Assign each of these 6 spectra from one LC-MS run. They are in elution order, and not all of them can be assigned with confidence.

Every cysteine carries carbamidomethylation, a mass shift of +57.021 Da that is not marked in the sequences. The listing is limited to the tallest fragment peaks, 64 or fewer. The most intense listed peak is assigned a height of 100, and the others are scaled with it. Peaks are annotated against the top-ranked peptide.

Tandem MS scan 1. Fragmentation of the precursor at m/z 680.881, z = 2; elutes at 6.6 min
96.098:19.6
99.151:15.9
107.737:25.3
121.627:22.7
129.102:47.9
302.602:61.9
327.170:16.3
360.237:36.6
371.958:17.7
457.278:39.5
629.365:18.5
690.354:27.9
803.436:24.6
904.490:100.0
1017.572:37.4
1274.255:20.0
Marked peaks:
- 904.490: y8
- 457.278: b4
- 1017.572: y9
- 360.237: y3
- 690.354: y6
- 803.436: y7
- 327.170: b3-NH3
Plausible peptides:
  TNKITITNDKGR [90%]
Backbone bonds with an ion: 5 of 11
Observed mass: 1359.747 Da

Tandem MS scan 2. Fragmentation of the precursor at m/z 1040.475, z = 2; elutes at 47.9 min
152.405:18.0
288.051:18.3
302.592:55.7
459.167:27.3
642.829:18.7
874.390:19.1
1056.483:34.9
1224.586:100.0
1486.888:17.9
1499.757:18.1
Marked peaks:
- 1224.586: y12
- 1056.483: y10
- 459.167: b4
Plausible peptides:
  (ac)-AEDTPAASAPAPDAGEPSVER [60%]
Observed mass: 2078.935 Da

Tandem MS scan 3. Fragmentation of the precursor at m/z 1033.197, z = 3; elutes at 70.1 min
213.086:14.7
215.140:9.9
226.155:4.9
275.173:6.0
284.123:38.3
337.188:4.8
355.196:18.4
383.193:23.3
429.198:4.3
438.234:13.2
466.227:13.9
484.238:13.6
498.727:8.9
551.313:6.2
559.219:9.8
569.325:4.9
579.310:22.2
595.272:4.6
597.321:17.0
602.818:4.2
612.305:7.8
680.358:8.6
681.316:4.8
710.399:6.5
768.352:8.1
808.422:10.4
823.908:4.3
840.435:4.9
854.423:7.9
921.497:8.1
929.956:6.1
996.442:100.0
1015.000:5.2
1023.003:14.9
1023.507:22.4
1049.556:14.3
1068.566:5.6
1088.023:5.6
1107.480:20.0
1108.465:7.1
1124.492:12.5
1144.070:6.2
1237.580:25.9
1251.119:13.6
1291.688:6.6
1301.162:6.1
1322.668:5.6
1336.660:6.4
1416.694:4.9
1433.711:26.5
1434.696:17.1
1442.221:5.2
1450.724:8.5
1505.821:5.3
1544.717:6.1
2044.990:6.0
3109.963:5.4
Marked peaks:
- 996.442: y9
- 284.123: internal-PDA
- 1433.711: y13
- 1237.580: y11
- 383.193: internal-PDAV
- 1023.507: y18++ isotope
- 579.310: b6-H2O
- 1107.480: y10-NH3
- 355.196: internal-EPK
- 597.321: b6
- 1023.003: y18++
- 213.086: internal-PD
- 1251.119: y22++
- 484.238: internal-EPKE
- 438.234: y4
- 1124.492: y10
- 215.140: b2
- 559.219: internal-PMSQD
- 498.727: y9++
- 680.358: b7-H2O
- 768.352: y7
- 1336.660: y12
- 1144.070: y20++
- 1544.717: y14-NH3
- 275.173: y3
- 2044.990: y18
- 1442.221: y26++
- 226.155: internal-PK
- 569.325: a6
- 1416.694: y13-NH3
- 337.188: internal-EPK-H2O
- 681.316: y6
Plausible peptides:
  TLPDAVTIIEPKEEQPVLQPMSQDYGAK [90%]
Backbone bonds with an ion: 13 of 27
Observed mass: 3096.569 Da

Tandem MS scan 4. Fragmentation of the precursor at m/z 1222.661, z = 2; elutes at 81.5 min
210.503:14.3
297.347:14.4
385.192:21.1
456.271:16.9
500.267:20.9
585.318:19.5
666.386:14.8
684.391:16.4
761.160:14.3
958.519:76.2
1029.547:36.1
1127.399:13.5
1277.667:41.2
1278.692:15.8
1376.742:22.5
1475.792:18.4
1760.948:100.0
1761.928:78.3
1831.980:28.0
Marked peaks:
- 1760.948: y17
- 958.519: y9
- 1277.667: y12
- 1029.547: y10
- 1831.980: y18
- 1376.742: y13
- 385.192: internal-PGMV
- 500.267: b5
- 1475.792: y14
- 684.391: b7
- 666.386: b7-H2O
Plausible peptides:
  VETGIIAPGMVVTFAPANVTTEVK [90%]
Backbone bonds with an ion: 8 of 23
Observed mass: 2443.307 Da

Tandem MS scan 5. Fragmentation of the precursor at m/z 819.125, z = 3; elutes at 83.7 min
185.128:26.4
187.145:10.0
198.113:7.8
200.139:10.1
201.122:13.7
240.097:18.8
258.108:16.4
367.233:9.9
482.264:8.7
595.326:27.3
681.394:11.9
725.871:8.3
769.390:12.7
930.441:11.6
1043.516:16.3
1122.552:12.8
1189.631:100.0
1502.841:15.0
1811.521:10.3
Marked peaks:
- 1189.631: y10
- 595.326: y10++
- 185.128: b2
- 240.097: internal-EQ-H2O
- 258.108: internal-EQ
- 1502.841: y13
- 201.122: internal-IS
- 681.394: y6
Plausible peptides:
  ALEQVDLAISLIPYTFHANVIK [60%]
Observed mass: 2454.353 Da

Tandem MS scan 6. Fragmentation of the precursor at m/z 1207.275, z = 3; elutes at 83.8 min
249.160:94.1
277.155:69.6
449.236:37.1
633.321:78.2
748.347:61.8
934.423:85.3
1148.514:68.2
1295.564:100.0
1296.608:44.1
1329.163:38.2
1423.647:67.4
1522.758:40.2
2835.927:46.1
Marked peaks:
- 249.160: a2
- 934.423: y8
- 633.321: y6
- 277.155: b2
- 1148.514: y10
- 1423.647: y12
- 748.347: y7
- 449.236: b4
Plausible peptides:
  YIATLGVEVHPLGFSTNLGNIQFDVWDTAGQEK [60%]
Observed mass: 3618.803 Da

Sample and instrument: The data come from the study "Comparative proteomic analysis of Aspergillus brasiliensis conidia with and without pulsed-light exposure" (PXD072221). The biological source of the sample is Aspergillus brasiliensis CBS 101740. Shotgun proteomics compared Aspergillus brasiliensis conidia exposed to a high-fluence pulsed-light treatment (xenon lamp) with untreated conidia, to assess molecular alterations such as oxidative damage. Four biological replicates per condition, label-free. Recorded for this sample: strain: CBS 101740; material: conidia; treatment: untreated control; dose: 0 J/cm2. Proteolysis: trypsin. Instrument = Q Exactive HF.